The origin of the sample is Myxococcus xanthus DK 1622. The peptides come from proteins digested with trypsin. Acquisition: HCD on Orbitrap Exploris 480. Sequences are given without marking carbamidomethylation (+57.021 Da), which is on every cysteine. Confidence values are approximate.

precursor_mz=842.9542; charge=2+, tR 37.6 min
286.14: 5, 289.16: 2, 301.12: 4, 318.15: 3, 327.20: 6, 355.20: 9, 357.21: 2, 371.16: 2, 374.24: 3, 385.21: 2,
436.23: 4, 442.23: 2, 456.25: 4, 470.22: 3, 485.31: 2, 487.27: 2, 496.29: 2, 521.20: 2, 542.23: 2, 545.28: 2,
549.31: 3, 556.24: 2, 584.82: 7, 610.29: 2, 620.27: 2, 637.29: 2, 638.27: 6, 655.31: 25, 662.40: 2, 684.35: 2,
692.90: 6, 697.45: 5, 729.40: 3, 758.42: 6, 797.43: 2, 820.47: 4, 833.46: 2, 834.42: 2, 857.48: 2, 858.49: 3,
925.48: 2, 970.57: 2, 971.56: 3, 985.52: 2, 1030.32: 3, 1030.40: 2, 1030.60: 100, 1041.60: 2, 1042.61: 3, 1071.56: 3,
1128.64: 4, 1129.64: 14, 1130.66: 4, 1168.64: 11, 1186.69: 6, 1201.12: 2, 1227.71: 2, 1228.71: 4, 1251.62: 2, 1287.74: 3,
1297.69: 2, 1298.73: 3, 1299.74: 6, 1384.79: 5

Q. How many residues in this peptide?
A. 17 amino acid residues.

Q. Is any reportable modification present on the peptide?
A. None.

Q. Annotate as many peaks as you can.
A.
| m/z | ion |
|---|---|
| 1030.60 | y10 |
| 655.31 | b7 |
| 355.20 | int PTGV |
| 692.90 | y14++ |
| 1186.69 | y12 |
| 1384.79 | y14 |
| 820.47 | y8 |
| 301.12 | b3 |
| 436.23 | y4 |
| 374.24 | int LIF |
| 1287.74 | y13 |
| 549.31 | y5 |
| 556.24 | b6 |
| 662.40 | y6 |
| 637.29 | b7-H2O |
| 371.16 | int DPTG |
| 289.16 | y3 |

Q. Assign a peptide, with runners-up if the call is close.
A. ANDPTGVPISALIFGGR, 99%
Another precursor seems to contribute: DLGVAVSALVGNAELVR (2+, m/z 841.98): b3 286.14, b4 385.21, b5 456.25, y7 758.42, y8 857.48, y9 970.57, y10 1041.60, y11 1128.64, y12 1227.71